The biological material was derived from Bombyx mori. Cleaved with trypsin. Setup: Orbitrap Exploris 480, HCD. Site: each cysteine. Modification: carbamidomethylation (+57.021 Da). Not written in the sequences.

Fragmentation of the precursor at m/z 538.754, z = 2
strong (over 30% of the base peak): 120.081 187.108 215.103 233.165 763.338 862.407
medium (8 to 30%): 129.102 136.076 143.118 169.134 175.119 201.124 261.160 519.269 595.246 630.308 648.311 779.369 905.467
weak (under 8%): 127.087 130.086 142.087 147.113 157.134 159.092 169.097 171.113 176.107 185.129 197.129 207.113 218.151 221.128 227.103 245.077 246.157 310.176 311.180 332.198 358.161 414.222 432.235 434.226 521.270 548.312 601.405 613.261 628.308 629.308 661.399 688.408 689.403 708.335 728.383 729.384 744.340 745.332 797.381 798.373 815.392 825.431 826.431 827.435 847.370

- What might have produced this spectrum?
  DVVDESWAR (99%)

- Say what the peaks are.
  159.092 imm. W, 175.119 y1, 187.108 a2, 215.103 b2, 245.077 int(DE), 246.157 y2, 414.222 y3-H2O, 432.235 y3, 519.269 y4, 648.311 y5, 745.332 y6-H2O, 763.338 y6, 862.407 y7

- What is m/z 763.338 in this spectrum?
  m/z 763.338, ion y6, the last 6 residues (DESWAR), charge 1+.

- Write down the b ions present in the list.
  b2.

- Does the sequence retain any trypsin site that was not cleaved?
  None were missed.

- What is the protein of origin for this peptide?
  Thioredoxin domain-containing protein (A0A8R2DM14), residues 270 to 278 (not unique: other genes encoding it, 1).